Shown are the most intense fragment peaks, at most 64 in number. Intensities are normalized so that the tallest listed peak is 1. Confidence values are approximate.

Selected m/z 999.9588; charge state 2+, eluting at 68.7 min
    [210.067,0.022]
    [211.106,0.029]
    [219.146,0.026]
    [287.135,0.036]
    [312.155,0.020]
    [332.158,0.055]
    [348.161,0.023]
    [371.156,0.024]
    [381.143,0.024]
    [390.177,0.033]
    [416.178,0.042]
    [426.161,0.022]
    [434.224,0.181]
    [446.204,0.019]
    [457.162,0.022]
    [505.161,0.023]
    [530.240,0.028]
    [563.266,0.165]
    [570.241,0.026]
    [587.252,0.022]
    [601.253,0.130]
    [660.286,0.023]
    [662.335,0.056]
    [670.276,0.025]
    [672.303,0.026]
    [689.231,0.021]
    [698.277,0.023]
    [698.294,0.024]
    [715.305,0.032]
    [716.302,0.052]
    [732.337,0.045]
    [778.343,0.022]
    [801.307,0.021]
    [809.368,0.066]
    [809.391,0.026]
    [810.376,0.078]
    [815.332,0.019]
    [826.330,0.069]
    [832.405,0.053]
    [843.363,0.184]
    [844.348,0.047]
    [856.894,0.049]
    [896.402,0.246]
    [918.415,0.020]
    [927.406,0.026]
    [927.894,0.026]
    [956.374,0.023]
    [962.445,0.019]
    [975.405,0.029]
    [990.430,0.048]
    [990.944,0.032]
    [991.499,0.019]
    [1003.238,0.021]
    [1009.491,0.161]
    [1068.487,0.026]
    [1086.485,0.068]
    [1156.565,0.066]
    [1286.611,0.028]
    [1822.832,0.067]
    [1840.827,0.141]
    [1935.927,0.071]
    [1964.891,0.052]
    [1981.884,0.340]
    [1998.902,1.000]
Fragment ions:
m/z 434.224: y4
m/z 563.266: y5 +E
m/z 662.335: y6 +V
m/z 809.368: y7 +M[+15.9949]
m/z 896.402: y8 +S
m/z 1009.491: y9 +L
m/z 1156.565: y10 +F
m/z 856.894: y15(2+)
m/z 1840.827: y16 +Q
m/z 287.135: b3 +SAQ
m/z 416.178: b4 +E
m/z 601.253: b6 +GQ
m/z 715.305: b7 +N
m/z 843.363: b8 +Q
m/z 990.430: b9 +F
m/z 832.405: y8-64
m/z 1822.832: y16-18
m/z 698.277: b7-17
m/z 826.330: b8-17
m/z 1086.485: b10-17
m/z 990.944: prec-18(2+)
m/z 1998.902: prec
m/z 348.161: internal LSM[+15.9949]
m/z 390.177: internal NQF
Rank 1: SAQEGQNQFLSM[+15.9949]VESEAK (secure)
Formula: C82H131N23O33S
Theoretical neutral mass: 1997.9000 Da
Mass error: +1.5 ppm
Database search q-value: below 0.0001
Taxon: Schizosaccharomyces pombe
Precursor neutral mass: 1997.903 Da

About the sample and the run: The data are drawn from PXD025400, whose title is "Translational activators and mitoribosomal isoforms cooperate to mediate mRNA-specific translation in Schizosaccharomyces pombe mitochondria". Organism: Schizosaccharomyces pombe 927. The sample: material: mitochondria; extract: anti-cMyc immunoprecipitate. Proteolytic enzyme: trypsin. Instrument: timsTOF Pro.